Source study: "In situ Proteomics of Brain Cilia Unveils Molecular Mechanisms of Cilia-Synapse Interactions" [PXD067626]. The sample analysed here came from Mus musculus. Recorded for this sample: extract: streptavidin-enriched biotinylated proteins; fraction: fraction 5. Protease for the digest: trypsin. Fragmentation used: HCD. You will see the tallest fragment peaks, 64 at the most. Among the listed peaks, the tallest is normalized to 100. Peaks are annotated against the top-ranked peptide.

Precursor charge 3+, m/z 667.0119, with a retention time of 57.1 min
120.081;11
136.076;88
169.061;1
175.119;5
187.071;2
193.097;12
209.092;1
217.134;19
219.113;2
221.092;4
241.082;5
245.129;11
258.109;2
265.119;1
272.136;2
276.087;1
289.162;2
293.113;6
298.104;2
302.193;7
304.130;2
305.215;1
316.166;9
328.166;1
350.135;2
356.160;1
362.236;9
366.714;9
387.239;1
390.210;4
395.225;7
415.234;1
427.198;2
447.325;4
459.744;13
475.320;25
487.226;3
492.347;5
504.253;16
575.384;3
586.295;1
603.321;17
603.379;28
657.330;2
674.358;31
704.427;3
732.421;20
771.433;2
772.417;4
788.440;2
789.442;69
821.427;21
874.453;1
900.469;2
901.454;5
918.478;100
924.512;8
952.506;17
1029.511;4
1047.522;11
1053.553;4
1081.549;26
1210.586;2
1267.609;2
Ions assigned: {"175.12": "y(1) +R", "289.16": "y(2) +N", "390.21": "y(3) +T", "504.25": "y(4) +N", "603.32": "y(5) +V", "674.36": "y(6) +A", "821.43": "y(7) +F", "918.48": "y(8) +P", "459.74": "y(8)^2", "1047.52": "y(9) +E", "1210.59": "y(10) +Y", "1267.61": "y(11) +G", "362.24": "b(1) +(tmtpro)-G", "475.32": "b(2) +L", "603.38": "b(3) +Q", "732.42": "b(4) +E", "789.44": "b(5) +G", "952.51": "b(6) +Y", "1081.55": "b(7) +E", "272.14": "y(2)-NH3", "487.23": "y(4)-NH3", "586.30": "y(5)-NH3", "657.33": "y(6)-NH3", "900.47": "y(8)-H2O", "901.45": "y(8)-NH3", "1029.51": "y(9)-H2O", "771.43": "b(5)-H2O", "772.42": "b(5)-NH3", "447.33": "a(2)", "575.38": "a(3)", "704.43": "a(4)", "924.51": "a(6)", "1053.55": "a(7)", "169.06": "int EG-H2O", "187.07": "int EG", "193.10": "int GY-CO", "217.13": "int PF-CO", "219.11": "int FA", "221.09": "int GY", "245.13": "int PF", "258.11": "int QE", "265.12": "int YE-CO", "293.11": "int YE", "316.17": "int PFA", "350.14": "int EGY", "415.23": "int PFAV", "120.08": "Imm-F", "136.08": "Imm-Y", "305.22": "intact tag"}
Peptide: (tmtpro)-GLQEGYEPFAVNTNR 0.99
Mods: a TMTpro tag on the N-terminus
Formula: C82[13C]7H136N22[15N]2O28
Theoretical neutral mass: 1998.0131 Da
Explained intensity: 93%
Bonds covered: 14 of 14
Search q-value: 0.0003
Protein's organism: Mus musculus
Neutral mass: 1998.014 Da
Order not shown by the fragments: none